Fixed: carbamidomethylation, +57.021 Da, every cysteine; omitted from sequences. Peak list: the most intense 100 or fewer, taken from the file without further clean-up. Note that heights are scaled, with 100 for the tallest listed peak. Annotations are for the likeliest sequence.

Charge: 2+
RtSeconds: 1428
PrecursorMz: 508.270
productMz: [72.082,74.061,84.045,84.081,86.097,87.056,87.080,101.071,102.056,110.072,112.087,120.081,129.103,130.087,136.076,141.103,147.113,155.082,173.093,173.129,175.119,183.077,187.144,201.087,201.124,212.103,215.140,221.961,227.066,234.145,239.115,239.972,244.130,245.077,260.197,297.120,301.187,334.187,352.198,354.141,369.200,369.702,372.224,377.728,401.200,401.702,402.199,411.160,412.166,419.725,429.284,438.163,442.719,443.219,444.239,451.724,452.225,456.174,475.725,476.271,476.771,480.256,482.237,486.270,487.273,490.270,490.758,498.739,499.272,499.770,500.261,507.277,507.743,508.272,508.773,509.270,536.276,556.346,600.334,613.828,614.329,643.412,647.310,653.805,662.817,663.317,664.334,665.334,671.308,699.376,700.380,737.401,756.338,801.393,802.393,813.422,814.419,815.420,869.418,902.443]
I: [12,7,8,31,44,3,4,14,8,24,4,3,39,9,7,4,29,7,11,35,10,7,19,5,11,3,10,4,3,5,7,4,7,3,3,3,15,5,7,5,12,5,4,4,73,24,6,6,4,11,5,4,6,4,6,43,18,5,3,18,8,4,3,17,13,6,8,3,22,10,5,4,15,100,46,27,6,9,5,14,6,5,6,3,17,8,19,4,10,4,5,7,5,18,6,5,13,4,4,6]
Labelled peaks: 147.113 is y1 +K; 260.197 is y2 +I; 536.276 is y4 +EM(+15.99); 664.334 is y5 +Q; 801.393 is y6 +H; 401.200 is y6++; 902.443 is y7 +T; 451.724 is y7++; 215.140 is b2 +IT; 352.198 is b3 +H; 480.256 is b4 +Q; 756.338 is b6 +EM(+15.99); 869.418 is b7 +I; 129.103 is y1-H2O; 130.087 is y1-NH3; 600.334 is y5-CH4SO; 647.310 is y5-NH3; 369.200 is y6-CH4SO++; 419.725 is y7-CH4SO++; 442.719 is y7-H2O++; 334.187 is b3-H2O; 187.144 is a2; 74.061 is imm(T); 84.045 is imm(E-H2O); 84.081 is imm(K-NH3); 86.097 is imm(L/I); 101.071 is imm(Q); 102.056 is imm(E); 110.072 is imm(H); 369.702 is y6-CH4SO++ isotope; 401.702 is y6++ isotope; 443.219 is y7-H2O++ isotope; 452.225 is y7++ isotope; 665.334 is y5 isotope; 802.393 is y6 isotope
First choice: ITHQEM(+15.99)IK (prob. 99%)
Formula: C43H74N12O14S; Precursor neutral mass: 1014.525 Da

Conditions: Species of origin: Homo sapiens. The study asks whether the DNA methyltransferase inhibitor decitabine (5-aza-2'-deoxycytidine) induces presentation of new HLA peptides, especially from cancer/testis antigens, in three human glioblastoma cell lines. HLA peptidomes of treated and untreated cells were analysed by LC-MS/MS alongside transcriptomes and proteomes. The sample: material: glioblastoma cell line cells. Acquired with HCD fragmentation.